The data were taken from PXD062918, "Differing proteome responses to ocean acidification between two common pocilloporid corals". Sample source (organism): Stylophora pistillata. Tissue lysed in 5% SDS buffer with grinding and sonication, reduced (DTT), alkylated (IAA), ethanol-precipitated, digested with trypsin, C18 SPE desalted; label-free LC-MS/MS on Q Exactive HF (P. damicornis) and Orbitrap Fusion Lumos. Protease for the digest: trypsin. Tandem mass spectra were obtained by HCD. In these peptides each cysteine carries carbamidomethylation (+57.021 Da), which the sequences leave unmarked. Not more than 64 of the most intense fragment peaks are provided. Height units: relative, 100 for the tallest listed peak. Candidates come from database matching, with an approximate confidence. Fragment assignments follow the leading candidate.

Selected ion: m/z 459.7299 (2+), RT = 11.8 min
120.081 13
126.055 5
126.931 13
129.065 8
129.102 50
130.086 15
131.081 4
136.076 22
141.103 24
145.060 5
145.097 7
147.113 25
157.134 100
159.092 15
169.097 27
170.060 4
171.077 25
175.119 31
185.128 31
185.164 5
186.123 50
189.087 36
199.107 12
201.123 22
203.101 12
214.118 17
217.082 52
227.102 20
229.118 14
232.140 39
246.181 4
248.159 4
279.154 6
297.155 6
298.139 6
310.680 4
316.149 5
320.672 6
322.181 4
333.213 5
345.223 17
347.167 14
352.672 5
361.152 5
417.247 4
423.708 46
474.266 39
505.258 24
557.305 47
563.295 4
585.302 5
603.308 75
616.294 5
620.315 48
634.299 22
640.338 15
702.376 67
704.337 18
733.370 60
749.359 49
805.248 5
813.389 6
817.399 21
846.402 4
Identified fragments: {"y1 +R": 175.119, "y3 +AV": 345.223, "y4 +E": 474.266, "y5 +E": 603.308, "y6 +V": 702.376, "y7 +D": 817.399, "b2 +TD": 217.082, "b3 +V": 316.149, "y5-H2O": 585.302, "b3-H2O": 298.139, "a2": 189.087}
Possible peptides: {"TDVEEAVR": "confident, 99%"}
Mods: none
Molecular formula: C37H63N11O16
Calculated mass: 917.4454 Da
Error: -0.2 ppm
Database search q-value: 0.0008
Neutral mass: 917.445 Da